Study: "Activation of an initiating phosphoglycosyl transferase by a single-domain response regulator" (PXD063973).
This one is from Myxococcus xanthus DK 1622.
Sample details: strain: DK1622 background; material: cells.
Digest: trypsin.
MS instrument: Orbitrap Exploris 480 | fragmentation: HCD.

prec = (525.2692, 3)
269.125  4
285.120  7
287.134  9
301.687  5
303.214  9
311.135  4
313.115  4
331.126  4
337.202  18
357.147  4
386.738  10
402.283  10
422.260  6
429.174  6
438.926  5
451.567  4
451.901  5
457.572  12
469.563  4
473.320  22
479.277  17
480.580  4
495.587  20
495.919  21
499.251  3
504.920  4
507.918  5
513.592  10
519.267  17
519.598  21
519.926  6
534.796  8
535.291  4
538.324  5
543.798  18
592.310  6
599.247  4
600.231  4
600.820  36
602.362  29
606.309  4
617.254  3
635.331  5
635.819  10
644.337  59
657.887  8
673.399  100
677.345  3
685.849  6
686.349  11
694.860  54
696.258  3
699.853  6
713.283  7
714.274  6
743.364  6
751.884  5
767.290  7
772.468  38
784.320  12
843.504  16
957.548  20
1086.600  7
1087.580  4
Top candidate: ANTSNENAVAEAVKR, 0.99
Formula: C63H108N22O25; Calculated mass: 1572.7856 Da; Error: +0.1 ppm; Intensity explained: 80%; Backbone bonds with an ion: 13 of 14; Protein match: Knr4/Smi1-like domain-containing protein (MXAN_1627, Q1DBU4); Protein positions: 2-16; Species: Myxococcus xanthus; Residues whose order the peaks leave open: K14-R15
Ions assigned: 269.125 b3-H2O, 287.134 b3, 301.687 y5^2, 303.214 y2, 313.115 int SNE-H2O, 331.126 int SNE, 337.202 y6^2, 386.738 y7^2, 402.283 y3, 422.260 y8^2, 429.174 int NENA, 473.320 y4, 479.277 y9^2, 519.267 p-H2O^3, 519.598 p-NH3^3, 534.796 y10-H2O^2, 535.291 y10-NH3^2, 543.798 y10^2, 592.310 y11-NH3^2, 599.247 b6-H2O, 600.231 b6-NH3, 600.820 y11^2, 602.362 y5, 617.254 b6, 635.331 y12-H2O^2, 635.819 y12-NH3^2, 644.337 y12^2, 673.399 y6, 685.849 y13-H2O^2, 686.349 y13-NH3^2, 694.860 y13^2, 713.283 b7-H2O, 714.274 b7-NH3, 743.364 y14-NH3^2, 751.884 y14^2, 772.468 y7, 784.320 b8-H2O, 843.504 y8, 957.548 y9, 1086.600 y10